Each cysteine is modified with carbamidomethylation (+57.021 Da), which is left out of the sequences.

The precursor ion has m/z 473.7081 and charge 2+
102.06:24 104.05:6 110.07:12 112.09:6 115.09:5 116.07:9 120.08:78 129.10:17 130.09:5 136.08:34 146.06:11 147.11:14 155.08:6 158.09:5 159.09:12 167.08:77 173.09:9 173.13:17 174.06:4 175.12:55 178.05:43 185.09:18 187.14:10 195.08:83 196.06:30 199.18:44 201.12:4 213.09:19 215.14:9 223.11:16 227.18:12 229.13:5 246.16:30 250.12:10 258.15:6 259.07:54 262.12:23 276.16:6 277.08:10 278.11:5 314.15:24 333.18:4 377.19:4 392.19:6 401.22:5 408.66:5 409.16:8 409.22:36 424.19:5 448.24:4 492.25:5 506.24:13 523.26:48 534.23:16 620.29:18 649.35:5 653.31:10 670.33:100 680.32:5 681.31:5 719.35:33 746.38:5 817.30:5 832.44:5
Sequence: EM(+15.99)FNYAR (0.99)
Monoisotopic mass: 945.4015 Da
Cleavages seen: 5 of 6
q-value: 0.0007
Source protein: 26S proteasome regulatory subunit 10B (PSMC6, P62333)
Protein positions: 217-223
Species: Homo sapiens
Stretches of unproven order: E1-M2
Fragment annotation:
102.06 24 a1
104.05 6 M immonium
110.07 12 ?
112.09 6 R-NH3 immonium
115.09 5 ?
116.07 9 ?
120.08 78 F immonium
129.10 17 ?
130.09 5 ?
136.08 34 Y immonium
146.06 11 ?
147.11 14 ?
155.08 6 ?
158.09 5 y1-NH3
159.09 12 ?
167.08 77 ?
173.09 9 ?
173.13 17 ?
174.06 4 ?
175.12 55 y1
178.05 43 ?
185.09 18 ?
187.14 10 ?
195.08 83 ?
196.06 30 ?
199.18 44 ?
201.12 4 ?
213.09 19 b2-CH4SO
215.14 9 ?
223.11 16 ?
227.18 12 ?
229.13 5 y2-NH3
246.16 30 y2
250.12 10 internal-NY-CO
258.15 6 ?
259.07 54 b2-H2O
262.12 23 internal-FN
276.16 6 ?
277.08 10 b2
278.11 5 internal-NY
314.15 24 ?
333.18 4 ?
377.19 4 ?
392.19 6 y3-NH3
401.22 5 ?
408.66 5 ?
409.16 8 ?
409.22 36 y3
424.19 5 ?
448.24 4 ?
492.25 5 ?
506.24 13 y4-NH3
523.26 48 y4
534.23 16 ?
620.29 18 ?
649.35 5 ?
653.31 10 y5-NH3
670.33 100 y5
680.32 5 ?
681.31 5 ?
719.35 33 ?
746.38 5 ?
817.30 5 ?
832.44 5 ?

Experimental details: The sample was sourced from Homo sapiens. Sample conditions: strain: HepG2; material: cells; genotype: FLAG-tagged Fam20C overexpression; extract: anti-FLAG immunoprecipitation, in-gel digest. Enzyme used for proteolysis: trypsin. Acquisition: HCD on Q Exactive.